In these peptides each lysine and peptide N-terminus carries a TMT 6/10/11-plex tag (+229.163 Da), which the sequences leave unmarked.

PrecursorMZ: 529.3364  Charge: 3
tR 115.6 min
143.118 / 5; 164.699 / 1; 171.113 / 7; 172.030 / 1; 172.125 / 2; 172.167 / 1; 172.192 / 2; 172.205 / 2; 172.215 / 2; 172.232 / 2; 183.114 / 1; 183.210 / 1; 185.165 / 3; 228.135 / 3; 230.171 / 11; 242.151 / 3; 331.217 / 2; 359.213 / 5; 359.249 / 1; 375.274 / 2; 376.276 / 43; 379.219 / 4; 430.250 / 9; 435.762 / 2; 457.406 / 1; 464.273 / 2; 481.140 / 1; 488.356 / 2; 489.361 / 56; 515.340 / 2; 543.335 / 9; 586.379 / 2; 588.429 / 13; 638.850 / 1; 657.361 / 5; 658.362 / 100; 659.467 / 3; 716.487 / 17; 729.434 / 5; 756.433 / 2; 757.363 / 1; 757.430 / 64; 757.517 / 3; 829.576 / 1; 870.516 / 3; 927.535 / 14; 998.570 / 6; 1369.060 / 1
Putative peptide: EALDVLGAVLK (confidence 99%)
PTMs: only the fixed ones; Chemical formula: C67[13C]8H130N14[15N]2O20; Calculated mass: 1584.9856 Da; Error: +1.1 ppm; Matched intensity: 89%; Bonds covered: 10 of 10; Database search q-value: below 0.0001; Species: Homo sapiens; Precursor neutral mass: 1584.987 Da; Order not fixed by the main ion series: none
Peak identities: 143.118 [int LG-CO], 171.113 [int LG], 228.135 [int GAV], 230.171 [whole tag], 242.151 [int LGA], 331.217 [a1], 359.213 [b1], 359.249 [y1-NH3], 376.276 [y1], 430.250 [b2], 489.361 [y2], 515.340 [a3], 543.335 [b3], 588.429 [y3], 658.362 [b4], 659.467 [y4], 716.487 [y5], 729.434 [a5], 757.430 [b5], 829.576 [y6], 870.516 [b6], 927.535 [b7], 998.570 [b8]

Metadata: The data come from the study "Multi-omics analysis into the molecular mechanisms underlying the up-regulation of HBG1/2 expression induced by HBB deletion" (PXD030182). Sample organism: Homo sapiens. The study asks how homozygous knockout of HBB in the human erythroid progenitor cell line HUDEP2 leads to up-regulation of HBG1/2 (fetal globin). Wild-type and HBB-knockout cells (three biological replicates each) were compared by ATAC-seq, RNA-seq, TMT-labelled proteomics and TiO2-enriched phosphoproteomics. The sample: strain: HUDEP2; material: cells; mixed conditions: wild type and HBB knockout. Enzymatic digestion was performed using trypsin. Note that the data were acquired on LTQ Orbitrap with HCD fragmentation.